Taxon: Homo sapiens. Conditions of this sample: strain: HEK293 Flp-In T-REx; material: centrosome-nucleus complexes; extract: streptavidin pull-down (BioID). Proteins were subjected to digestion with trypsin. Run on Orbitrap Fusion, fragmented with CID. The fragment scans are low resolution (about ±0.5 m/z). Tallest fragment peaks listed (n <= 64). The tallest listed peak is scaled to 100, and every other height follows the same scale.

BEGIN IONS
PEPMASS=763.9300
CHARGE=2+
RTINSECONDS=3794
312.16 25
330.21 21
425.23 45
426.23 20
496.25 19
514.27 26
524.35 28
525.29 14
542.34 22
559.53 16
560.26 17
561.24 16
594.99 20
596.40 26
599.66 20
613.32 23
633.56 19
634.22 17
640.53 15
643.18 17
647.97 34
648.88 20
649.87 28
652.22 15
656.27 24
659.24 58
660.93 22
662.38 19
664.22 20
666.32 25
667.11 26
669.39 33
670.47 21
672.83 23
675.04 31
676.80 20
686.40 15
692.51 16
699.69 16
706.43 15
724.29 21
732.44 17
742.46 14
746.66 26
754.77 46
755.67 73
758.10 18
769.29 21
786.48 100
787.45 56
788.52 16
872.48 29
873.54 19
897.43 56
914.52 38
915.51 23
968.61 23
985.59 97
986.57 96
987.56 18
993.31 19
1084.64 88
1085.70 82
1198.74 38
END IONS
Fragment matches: y7 = 786.48 | y9 = 985.59 | y10 = 1084.64 | y7+i = 787.45 | parent-H2O²⁺ = 754.77 | b6-H2O = 425.23 | y8 = 914.52 | b7-H2O = 524.35 | y12²⁺ = 649.87 | a7 = 514.27 | b5-H2O = 312.16 | b8 = 613.32 | y8+i = 915.51 | b7 = 542.34 | b5 = 330.21 | b9-NH3 = 724.29 | y11²⁺ = 599.66
What it could be:
- GGGGTIVAQPVQTLTK (90%)
Molecular formula: C66H115N19O22
Calculated monoisotopic mass: 1525.8464 Da
Precursor error: -0.6 ppm
Intensity explained: 36%
Cleavages seen: 6 of 15
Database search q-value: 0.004
Taxon: Homo sapiens
Precursor neutral mass: 1525.845 Da